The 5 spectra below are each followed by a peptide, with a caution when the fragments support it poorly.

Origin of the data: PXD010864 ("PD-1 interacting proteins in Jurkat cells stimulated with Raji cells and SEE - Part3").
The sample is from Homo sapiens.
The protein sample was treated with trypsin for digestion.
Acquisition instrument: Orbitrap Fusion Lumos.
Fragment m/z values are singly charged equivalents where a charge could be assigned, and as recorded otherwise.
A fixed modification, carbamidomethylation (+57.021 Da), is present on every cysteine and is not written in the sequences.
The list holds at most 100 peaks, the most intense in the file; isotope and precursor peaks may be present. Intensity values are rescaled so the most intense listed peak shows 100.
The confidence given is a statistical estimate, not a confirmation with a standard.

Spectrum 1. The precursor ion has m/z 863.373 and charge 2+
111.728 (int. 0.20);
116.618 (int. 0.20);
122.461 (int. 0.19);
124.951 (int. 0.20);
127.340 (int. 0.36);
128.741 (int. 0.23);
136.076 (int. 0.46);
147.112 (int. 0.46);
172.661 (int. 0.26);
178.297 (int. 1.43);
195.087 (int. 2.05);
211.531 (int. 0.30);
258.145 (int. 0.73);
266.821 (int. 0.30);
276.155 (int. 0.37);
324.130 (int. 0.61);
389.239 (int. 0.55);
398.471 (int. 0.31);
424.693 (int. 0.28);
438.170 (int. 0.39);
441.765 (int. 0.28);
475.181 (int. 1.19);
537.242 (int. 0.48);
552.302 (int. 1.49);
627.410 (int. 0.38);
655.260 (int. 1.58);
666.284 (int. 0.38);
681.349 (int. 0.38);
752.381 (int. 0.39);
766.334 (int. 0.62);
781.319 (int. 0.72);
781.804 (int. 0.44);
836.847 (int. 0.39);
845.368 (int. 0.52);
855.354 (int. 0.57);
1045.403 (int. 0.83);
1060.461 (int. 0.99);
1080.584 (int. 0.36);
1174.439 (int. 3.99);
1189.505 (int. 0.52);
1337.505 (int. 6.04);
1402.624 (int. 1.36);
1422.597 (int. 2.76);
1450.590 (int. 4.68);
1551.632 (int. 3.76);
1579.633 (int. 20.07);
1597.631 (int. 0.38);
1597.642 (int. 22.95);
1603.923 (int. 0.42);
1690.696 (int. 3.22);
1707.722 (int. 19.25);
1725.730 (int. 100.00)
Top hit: GHENVEAAQAEYIEK, carrying a calcium ion in place of two protons (+37.947 Da) at an undetermined site [40%]
Assigned peaks: 147.11 y1; 276.16 y2; 389.24 y3; 552.30 y4; 681.35 y5; 752.38 y6; 1189.51 y10; 1402.62 y12; 766.33 y13^2+; 195.09 b2; 324.13 b3; 438.17 b4; 537.24 b5; 1045.40 b10; 1174.44 b11; 1337.51 b12; 1450.59 b13; 1579.63 b14; 258.15 y2-H2O; 781.32 b14-H2O^2+; 781.80 b14-NH3^2+; 1422.60 a13; 1551.63 a14; 1725.73 prec; 136.08 Y immonium

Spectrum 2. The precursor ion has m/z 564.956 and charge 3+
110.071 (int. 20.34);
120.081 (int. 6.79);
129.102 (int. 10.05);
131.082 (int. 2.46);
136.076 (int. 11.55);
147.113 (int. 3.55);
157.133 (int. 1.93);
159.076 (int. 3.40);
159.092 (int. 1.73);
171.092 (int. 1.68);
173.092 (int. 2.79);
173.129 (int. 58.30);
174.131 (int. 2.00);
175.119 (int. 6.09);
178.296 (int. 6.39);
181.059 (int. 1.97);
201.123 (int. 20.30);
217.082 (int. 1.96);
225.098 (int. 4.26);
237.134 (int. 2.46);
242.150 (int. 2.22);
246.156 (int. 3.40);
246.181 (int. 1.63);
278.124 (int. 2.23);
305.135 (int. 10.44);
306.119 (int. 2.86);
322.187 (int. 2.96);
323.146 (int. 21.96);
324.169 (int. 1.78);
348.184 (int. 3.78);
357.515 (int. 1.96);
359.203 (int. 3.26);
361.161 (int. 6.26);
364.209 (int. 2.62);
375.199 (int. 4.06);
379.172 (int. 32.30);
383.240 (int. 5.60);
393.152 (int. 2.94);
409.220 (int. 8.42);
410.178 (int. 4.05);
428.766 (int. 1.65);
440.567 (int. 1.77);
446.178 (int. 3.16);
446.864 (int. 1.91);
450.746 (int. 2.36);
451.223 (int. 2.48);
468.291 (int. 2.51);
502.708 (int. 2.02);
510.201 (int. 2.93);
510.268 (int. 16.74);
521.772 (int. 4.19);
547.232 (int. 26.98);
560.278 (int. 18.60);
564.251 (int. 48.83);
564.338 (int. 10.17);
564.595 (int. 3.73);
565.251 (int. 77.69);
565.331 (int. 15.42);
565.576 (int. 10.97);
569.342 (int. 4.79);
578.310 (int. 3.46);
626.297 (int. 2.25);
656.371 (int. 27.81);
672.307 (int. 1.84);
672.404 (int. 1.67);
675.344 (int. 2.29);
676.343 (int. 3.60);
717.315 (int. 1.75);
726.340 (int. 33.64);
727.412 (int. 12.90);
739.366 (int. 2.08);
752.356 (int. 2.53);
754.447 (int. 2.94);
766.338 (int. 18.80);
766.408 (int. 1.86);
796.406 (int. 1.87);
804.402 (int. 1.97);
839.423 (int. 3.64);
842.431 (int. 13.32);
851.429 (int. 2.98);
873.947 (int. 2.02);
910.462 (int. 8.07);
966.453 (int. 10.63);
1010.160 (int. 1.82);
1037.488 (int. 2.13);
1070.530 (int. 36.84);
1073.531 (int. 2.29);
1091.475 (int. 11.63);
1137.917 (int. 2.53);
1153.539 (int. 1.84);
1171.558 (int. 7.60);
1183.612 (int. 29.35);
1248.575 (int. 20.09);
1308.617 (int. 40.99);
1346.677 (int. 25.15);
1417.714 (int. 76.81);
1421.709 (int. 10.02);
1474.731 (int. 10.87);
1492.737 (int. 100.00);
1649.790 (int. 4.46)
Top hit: TVAIHS(fo)DVDASSVHVK [85%]
Calculated mass: 1691.8479 Da; Cleavages seen: 13 of 15; Source protein: Propionyl-CoA carboxylase alpha chain, mitochondrial (PCCA, P05165); Taxon: Homo sapiens; Stretches of unproven order: S6-D7, S12-V13
Assigned peaks: 147.11 y1; 246.18 y2; 383.24 y3; 569.34 y5; 656.37 y6; 727.41 y7; 364.21 y7^2+; 842.43 y8; 1171.56 y11; 1308.62 y12; 1421.71 y13; 1492.74 y14; 796.41 y15^2+; 201.12 b2; 752.36 b7; 851.43 b8; 966.45 b9; 1037.49 b10; 129.10 y1-H2O; 1153.54 y11-H2O; 1474.73 y14-H2O; 173.13 a2; 322.19 int. AIH; 324.17 int. SVH; 110.07 H immonium; 174.13 a2 isotope

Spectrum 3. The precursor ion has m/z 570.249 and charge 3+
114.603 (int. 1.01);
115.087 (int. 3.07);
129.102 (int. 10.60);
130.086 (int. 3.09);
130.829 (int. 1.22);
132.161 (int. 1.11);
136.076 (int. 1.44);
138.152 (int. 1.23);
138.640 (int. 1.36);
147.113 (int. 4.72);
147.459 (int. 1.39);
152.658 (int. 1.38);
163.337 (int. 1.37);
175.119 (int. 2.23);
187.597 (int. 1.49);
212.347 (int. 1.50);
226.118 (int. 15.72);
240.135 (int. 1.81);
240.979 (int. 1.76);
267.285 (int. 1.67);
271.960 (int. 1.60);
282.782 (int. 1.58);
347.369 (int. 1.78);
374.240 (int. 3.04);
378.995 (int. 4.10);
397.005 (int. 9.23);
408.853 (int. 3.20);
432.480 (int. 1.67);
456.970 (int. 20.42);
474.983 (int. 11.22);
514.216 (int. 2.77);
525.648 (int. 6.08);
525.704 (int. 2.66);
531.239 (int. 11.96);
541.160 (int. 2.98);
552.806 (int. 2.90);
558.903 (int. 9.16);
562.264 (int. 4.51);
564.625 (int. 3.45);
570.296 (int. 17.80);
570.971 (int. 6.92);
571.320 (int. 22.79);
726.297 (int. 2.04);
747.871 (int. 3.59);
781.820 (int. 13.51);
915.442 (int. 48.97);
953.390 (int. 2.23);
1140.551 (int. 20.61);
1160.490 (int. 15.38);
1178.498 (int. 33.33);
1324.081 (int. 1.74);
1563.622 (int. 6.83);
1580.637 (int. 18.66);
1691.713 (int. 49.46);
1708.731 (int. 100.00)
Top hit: KEASDPQPEEADGGLK, carrying a calcium ion in place of two protons (+37.947 Da) at an undetermined site [40%]
Assigned peaks: 147.11 y1; 374.24 y4; 953.39 y9; 1178.50 y11; 726.30 y14^2+; 1580.64 y15; 531.24 b5; 781.82 b15^2+; 129.10 y1-H2O; 130.09 y1-NH3; 1160.49 y11-H2O; 1563.62 y15-NH3; 240.14 b2-H2O; 514.22 b5-NH3; 1708.73 prec

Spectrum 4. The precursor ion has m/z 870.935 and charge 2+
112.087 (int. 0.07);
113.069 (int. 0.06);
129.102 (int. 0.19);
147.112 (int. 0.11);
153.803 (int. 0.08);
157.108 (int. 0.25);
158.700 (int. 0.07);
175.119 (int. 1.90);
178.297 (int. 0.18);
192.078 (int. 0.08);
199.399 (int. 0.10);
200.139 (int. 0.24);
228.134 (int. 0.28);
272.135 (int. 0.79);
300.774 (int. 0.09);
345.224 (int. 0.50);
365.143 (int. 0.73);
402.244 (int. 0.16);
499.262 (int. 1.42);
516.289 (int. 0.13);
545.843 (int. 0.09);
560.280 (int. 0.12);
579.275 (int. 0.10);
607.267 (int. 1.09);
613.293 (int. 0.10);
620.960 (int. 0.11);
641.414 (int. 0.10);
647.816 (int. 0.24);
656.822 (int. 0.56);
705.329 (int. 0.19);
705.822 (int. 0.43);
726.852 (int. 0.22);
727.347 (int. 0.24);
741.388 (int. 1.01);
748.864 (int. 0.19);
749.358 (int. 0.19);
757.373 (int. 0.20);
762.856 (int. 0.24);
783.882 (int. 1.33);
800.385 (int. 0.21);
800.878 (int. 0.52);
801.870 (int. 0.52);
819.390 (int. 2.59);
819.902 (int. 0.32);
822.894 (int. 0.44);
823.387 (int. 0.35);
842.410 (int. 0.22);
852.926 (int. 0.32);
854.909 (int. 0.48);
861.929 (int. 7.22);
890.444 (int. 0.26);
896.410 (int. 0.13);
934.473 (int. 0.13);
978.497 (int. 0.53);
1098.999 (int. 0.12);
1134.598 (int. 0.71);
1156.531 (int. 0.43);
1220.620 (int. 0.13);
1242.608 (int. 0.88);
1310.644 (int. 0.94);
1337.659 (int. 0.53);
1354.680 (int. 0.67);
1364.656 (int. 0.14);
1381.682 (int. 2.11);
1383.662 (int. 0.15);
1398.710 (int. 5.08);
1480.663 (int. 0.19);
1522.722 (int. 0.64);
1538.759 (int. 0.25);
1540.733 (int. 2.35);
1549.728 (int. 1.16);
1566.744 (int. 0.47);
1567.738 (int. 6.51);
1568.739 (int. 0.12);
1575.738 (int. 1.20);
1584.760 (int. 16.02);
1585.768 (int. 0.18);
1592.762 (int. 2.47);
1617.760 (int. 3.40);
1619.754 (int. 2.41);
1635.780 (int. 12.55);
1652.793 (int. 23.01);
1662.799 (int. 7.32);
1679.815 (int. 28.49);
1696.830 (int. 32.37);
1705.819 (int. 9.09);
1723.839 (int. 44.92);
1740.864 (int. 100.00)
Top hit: NLDIERPTYTNLNR + a sodium ion in place of a proton (+21.982 Da) (site open) [40%]
Assigned peaks: 175.12 y1; 402.24 y3; 516.29 y4; 978.50 y8; 1134.60 y9; 1398.71 y11; 757.37 y12^2+; 228.13 b2; 607.27 b5; 613.29 b10^2+; 726.85 b12^2+; 1566.74 b13; 783.88 b13^2+; 157.11 y1-H2O; 272.14 y2-NH3; 499.26 y4-NH3; 1381.68 y11-NH3; 748.86 y12-NH3^2+; 842.41 b7-H2O; 1549.73 b13-NH3; 200.14 a2; 579.28 a5; 1538.76 a13; 861.93 prec-H2O^2+; 1740.86 prec; 112.09 R-NH3 immonium; 727.35 b12^2+ isotope

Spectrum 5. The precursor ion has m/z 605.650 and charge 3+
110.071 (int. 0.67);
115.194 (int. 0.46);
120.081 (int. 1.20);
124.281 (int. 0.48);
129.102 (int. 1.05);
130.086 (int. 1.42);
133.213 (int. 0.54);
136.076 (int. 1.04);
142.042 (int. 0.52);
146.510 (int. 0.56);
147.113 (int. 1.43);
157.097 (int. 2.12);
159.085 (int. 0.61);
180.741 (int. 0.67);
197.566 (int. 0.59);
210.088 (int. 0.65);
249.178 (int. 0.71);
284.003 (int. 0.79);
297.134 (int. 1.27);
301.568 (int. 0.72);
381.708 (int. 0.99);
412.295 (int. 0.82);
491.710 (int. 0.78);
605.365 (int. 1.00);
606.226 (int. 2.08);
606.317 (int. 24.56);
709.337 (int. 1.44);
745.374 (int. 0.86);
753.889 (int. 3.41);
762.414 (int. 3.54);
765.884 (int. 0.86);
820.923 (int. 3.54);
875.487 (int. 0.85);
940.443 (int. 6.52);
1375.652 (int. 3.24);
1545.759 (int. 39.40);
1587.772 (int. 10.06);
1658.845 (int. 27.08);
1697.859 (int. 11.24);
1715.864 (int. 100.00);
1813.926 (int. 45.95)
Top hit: VGLGLGYLELPQINYK, carrying a calcium ion in place of two protons (+37.947 Da) at an undetermined site [40%]
Assigned peaks: 147.11 y1; 762.41 y6; 381.71 y6^2+; 1375.65 y11; 1545.76 y13; 1658.85 y14; 1715.86 y15; 157.10 b2; 940.44 b9; 130.09 y1-NH3; 820.92 y14-H2O^2+; 1697.86 y15-H2O; 129.10 a2; 136.08 Y immonium